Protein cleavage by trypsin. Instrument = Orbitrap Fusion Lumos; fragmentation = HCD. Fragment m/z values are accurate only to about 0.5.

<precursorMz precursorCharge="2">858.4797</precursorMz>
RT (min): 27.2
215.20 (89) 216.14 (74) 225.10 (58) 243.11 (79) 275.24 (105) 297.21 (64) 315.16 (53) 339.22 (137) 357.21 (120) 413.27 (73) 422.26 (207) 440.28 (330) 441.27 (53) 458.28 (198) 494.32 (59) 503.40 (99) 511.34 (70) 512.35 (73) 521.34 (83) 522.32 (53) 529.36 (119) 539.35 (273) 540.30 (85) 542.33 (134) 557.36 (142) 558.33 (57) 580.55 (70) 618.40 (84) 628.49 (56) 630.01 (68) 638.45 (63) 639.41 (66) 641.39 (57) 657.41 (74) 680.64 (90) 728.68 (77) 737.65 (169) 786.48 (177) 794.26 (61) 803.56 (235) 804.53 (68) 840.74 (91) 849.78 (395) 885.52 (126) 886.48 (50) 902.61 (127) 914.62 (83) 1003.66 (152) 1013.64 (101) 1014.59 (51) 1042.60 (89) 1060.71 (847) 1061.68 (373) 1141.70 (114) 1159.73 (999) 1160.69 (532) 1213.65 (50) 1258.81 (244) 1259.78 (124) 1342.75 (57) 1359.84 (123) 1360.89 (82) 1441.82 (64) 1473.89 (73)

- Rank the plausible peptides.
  {"ELNTVVGTVGKDEVKK": 0.99}

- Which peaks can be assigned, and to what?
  {"275.24": "y2", "503.40": "y4", "618.40": "y5", "803.56": "y7", "902.61": "y8", "1003.66": "y9", "1060.71": "y10", "1159.73": "y11", "580.55": "y11 2+", "1258.81": "y12", "630.01": "y12 2+", "1359.84": "y13", "680.64": "y13 2+", "1473.89": "y14", "737.65": "y14 2+", "794.26": "y15 2+", "243.11": "b2", "357.21": "b3", "458.28": "b4", "557.36": "b5", "1213.65": "b12", "1342.75": "b13", "1441.82": "b14", "1042.60": "y10-H2O", "1141.70": "y11-H2O", "225.10": "b2-H2O", "339.22": "b3-H2O", "440.28": "b4-H2O", "539.35": "b5-H2O", "638.45": "b6-H2O", "639.41": "b6-NH3", "215.20": "a2", "529.36": "a5", "628.49": "a6", "786.48": "y7-NH3 or a8", "885.52": "y8-NH3 or a9", "849.78": "precursor-H2O 2+", "558.33": "b5 M+1", "804.53": "y7 M+1", "1061.68": "y10 M+1", "1160.69": "y11 M+1", "1259.78": "y12 M+1", "1360.89": "y13 M+1"}